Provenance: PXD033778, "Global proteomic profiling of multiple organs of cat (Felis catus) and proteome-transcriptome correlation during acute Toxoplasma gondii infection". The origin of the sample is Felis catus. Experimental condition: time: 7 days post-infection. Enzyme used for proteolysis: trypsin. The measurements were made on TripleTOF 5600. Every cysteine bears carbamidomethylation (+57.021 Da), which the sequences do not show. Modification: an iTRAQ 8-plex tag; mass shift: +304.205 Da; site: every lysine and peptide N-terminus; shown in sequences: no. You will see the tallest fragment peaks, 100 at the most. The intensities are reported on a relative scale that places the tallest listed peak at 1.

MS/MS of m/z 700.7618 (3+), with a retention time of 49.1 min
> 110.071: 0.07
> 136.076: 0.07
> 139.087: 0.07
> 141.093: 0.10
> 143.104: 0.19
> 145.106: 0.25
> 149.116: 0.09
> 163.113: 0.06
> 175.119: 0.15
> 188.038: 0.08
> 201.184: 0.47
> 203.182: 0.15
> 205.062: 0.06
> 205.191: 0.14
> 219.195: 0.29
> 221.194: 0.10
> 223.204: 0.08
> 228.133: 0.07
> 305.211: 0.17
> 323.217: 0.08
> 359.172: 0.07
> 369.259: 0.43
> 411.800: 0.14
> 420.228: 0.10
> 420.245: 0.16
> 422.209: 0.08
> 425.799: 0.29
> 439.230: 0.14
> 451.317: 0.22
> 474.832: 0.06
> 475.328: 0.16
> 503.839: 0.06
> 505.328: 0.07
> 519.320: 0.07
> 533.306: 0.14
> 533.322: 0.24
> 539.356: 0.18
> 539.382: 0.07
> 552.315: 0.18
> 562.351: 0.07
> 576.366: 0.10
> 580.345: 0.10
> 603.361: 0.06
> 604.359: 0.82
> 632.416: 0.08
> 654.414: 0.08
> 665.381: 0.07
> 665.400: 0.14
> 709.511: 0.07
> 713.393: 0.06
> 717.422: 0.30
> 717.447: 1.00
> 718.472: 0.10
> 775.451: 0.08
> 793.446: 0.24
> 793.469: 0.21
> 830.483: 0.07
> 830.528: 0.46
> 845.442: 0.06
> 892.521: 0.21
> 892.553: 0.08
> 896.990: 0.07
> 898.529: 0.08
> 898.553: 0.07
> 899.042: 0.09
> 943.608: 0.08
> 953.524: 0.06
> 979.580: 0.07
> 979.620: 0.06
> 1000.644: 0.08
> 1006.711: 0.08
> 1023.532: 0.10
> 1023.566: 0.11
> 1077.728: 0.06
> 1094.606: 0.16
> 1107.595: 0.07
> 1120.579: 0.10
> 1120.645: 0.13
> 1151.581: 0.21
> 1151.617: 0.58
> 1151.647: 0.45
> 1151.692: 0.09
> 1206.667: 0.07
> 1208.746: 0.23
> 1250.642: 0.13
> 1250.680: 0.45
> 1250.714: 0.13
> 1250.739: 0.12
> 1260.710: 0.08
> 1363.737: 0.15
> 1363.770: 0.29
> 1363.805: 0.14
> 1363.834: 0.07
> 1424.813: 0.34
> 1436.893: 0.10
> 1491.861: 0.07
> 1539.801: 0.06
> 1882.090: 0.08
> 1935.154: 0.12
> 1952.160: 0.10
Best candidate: KIVGAMVQIITYR (99%)
Precursor mass error: -5.4 ppm
Explained intensity: 31%
Assignments:
ion	m/z
Y immonium	136.08
y1	175.12
internal VGA	228.13
tag ion	305.21
internal MVQ	359.17
b1²⁺	369.26
y3-NH3	422.21
b2²⁺	425.80
y3	439.23
b3²⁺	475.33
b4²⁺	503.84
b5²⁺	539.36
y4	552.32
b7²⁺	654.41
y5	665.40
a1	709.51
y6-H2O	775.45
y6	793.45
y7	892.52
y8	1023.57
b5	1077.73
y9	1094.61
y10	1151.62
b6	1208.75
y11	1250.68
y12	1363.77